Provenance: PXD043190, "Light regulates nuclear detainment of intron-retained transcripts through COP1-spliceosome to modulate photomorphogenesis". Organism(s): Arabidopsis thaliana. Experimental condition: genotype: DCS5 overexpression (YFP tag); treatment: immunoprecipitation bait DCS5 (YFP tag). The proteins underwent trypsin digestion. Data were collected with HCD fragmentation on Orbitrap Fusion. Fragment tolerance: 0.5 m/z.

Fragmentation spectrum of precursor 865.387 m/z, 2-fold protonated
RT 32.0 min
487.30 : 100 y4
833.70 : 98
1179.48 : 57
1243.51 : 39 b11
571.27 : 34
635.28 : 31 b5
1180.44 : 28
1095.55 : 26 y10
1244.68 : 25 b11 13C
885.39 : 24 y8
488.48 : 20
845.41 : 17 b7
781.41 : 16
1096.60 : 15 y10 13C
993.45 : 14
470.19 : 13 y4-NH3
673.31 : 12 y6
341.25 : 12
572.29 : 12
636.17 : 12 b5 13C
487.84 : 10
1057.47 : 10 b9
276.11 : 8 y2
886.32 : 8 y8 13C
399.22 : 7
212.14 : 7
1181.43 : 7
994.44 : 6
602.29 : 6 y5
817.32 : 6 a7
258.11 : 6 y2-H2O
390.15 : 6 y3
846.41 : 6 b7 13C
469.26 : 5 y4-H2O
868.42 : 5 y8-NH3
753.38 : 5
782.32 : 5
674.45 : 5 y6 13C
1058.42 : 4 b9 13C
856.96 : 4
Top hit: SM[Oxidation]REDPLPDADPNEK (99%)
Molecular formula: C70H112N20O29S
Explained intensity: 53%
Bonds covered: 7 of 14
Observed mass: 1728.759 Da
Order not shown by the fragments: S1-D5, P6-L7, P8-D9, E14-K15